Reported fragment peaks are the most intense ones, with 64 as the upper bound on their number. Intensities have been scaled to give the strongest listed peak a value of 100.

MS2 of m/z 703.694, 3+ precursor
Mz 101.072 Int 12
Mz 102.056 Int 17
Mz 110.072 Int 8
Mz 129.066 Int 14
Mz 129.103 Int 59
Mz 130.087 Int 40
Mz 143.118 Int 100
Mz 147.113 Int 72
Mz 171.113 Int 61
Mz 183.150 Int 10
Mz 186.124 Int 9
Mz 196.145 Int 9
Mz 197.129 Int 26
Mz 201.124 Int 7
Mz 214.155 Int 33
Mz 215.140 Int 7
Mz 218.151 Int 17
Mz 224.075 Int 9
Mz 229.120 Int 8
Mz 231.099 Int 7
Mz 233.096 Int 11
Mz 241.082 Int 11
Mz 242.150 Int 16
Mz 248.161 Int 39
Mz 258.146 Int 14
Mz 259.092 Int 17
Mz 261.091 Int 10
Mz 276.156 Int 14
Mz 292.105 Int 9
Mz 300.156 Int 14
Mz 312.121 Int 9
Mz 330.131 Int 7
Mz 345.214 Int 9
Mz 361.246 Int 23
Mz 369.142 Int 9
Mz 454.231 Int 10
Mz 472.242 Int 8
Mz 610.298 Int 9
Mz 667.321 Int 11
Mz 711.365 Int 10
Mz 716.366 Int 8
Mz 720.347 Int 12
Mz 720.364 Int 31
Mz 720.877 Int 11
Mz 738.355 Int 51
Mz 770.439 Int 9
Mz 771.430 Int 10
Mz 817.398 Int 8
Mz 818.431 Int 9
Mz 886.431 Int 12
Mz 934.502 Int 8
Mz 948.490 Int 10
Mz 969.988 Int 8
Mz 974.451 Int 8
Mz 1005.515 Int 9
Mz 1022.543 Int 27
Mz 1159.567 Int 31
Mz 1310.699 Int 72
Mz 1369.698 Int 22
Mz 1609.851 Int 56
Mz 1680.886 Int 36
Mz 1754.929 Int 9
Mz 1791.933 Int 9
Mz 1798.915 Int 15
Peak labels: nothing assigned
Leading candidate: none found
Observed mass: 2108.060 Da

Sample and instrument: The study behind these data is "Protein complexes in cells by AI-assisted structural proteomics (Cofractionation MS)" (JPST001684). Sample species: Bacillus subtilis subsp. subtilis str. 168. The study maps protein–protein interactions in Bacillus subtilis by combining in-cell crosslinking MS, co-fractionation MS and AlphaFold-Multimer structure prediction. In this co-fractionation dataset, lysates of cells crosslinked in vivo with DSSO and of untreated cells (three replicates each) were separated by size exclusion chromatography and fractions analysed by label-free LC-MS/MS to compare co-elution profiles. Proteolysis was carried out with trypsin. These spectra were measured on Q Exactive.